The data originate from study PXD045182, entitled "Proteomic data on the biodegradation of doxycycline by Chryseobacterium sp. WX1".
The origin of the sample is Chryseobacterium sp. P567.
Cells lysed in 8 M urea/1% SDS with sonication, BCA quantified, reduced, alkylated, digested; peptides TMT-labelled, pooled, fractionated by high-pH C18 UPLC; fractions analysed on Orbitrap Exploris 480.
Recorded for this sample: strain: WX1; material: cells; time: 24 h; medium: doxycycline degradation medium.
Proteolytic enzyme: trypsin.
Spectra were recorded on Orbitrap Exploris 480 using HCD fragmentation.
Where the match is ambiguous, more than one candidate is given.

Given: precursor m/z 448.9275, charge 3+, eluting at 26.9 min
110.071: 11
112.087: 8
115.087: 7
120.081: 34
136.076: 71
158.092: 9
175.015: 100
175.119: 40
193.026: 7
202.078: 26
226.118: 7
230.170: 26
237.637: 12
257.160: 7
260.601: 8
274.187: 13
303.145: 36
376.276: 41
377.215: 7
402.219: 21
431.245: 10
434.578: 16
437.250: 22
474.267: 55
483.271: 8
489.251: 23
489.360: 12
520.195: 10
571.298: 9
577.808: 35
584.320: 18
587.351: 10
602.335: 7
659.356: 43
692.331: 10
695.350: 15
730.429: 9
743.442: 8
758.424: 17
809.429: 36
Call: [TMT6plex]-GN[Deamidated]SIGVLPTTR
Estimated probability: 98%
Not ruled out: nothing close
Molecular formula: C55[13C]4H102N15[15N]O19 | Error: -0.4 ppm | Explained intensity: 36% | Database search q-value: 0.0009 | Protein match: SusC/RagA family TonB-linked outer membrane protein (AOB46_06790, A0A0N0IX52) | Position in protein: 962-972 | Observed mass: 1343.761 Da | Residues whose order the peaks leave open: G1-N2
Peak labels:
112.087: Imm-R-NH3
158.092: y1-NH3
175.119: y1
230.170: whole tag
237.637: y4 2+
377.215: y3
402.219: b2
474.267: y4
489.251: b3
584.320: b4-H2O
587.351: y5
602.335: b4
659.356: b5
730.429: a6
743.442: y7
758.424: b6